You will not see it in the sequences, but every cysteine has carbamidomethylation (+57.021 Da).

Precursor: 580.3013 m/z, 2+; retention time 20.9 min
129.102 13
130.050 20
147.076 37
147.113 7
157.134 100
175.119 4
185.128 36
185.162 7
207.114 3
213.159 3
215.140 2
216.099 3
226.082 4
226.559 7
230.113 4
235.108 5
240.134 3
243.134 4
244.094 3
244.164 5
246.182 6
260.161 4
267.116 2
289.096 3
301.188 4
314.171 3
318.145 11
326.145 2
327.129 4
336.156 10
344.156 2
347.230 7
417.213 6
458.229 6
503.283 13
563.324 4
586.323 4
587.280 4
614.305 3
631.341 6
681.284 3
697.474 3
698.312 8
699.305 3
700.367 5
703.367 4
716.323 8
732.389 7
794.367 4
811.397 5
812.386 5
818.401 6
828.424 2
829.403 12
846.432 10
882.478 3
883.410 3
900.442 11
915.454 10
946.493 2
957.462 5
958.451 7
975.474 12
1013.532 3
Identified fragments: 147.076 [y1+ +Q], 260.161 [y2+ +L], 503.283 [y4+ +KD], 631.341 [y5+ +Q], 732.389 [y6+ +T], 846.432 [y7+ +N], 975.474 [y8+ +E], 185.128 [b2+ +AI], 314.171 [b3+ +E], 900.442 [b8+], 1013.532 [b9+ +L], 130.050 [y1-NH3+], 243.134 [y2-NH3+], 828.424 [y7-H2O+], 829.403 [y7-NH3+], 957.462 [y8-H2O+], 958.451 [y8-NH3+], 883.410 [b8-NH3+], 157.134 [a2+], 216.099 [internal NT], 226.082 [internal EN-H2O], 230.113 [internal TQ], 244.094 [internal EN], 326.145 [internal NTQ-H2O], 344.156 [internal NTQ]
Candidate peptides: {"AIENTQKDLQ": "99%"}
Molecular formula: C48H82N14O19
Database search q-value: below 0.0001
Organism: Fervidobacterium pennivorans
Precursor neutral mass: 1158.588 Da
Peptide ends: one end was not made by the enzyme
Stretches of unproven order: A1-I2, K7-D8

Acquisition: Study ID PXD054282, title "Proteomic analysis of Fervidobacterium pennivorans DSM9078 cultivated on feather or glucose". In terms of species, the sample is from Fervidobacterium pennivorans DSM 9078. Recorded for this sample: strain: DSM 9078; genome: CP003260. Cleavage enzyme: trypsin. Recorded on Orbitrap Exploris 480.